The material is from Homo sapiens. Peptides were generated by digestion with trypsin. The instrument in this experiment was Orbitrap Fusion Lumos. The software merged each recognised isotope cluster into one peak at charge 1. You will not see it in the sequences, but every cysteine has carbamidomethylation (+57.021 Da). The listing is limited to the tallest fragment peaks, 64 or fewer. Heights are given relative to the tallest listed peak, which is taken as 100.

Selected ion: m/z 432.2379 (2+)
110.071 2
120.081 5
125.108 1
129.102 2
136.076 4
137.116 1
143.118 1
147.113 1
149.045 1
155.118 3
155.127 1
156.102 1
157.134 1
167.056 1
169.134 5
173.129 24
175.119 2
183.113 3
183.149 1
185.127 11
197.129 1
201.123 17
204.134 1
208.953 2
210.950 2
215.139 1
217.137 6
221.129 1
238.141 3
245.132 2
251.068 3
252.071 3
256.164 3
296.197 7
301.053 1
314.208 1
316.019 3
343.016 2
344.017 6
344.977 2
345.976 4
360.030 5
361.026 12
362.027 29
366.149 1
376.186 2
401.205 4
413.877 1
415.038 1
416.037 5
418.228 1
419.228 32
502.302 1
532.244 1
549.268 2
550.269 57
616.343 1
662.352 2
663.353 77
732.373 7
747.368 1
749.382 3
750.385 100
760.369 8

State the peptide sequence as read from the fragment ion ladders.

With m/z 432.2379 and charge 2+, the precursor has a neutral mass of 862.461 Da.

Reading from the C-terminal end, the y series starts at water plus a proton (19.018):
y1 185.127: +166.109 = R(+10.01)
y2 256.164: +71.037 = A
y3 419.228: +163.064 = Y
y4 550.269: +131.041 = M
y5 663.353: +113.084 = L/I
y6 750.385: +87.032 = S
The last y ion falls 113.08 short of MH+, which corresponds to L/I

In the b series, reading runs from the N-terminus and begins at a proton (1.007):
b2 201.123: +200.116 = possibly L/I + S, or T + V (order not shown)
b3 314.208: +113.085 = L/I

The matching peptide is LSLMYAR(+10.01); 862.461 Da is its calculated mass. The mass differences alone cannot distinguish L from I.

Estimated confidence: confident
Ion assignments: {"immonium Y": 136.076, "a2+": 173.129, "b2-H2O+": 183.113, "y1+": 185.127, "b2+": 201.123, "LM-CO internal": 217.137, "LM internal": 245.132, "y2+": 256.164, "b3-H2O+": 296.197, "b3+": 314.208, "MYA internal": 366.149, "y3+": 419.228, "y4+": 550.269, "y5+": 663.353, "y6-H2O+": 732.373, "y6+": 750.385}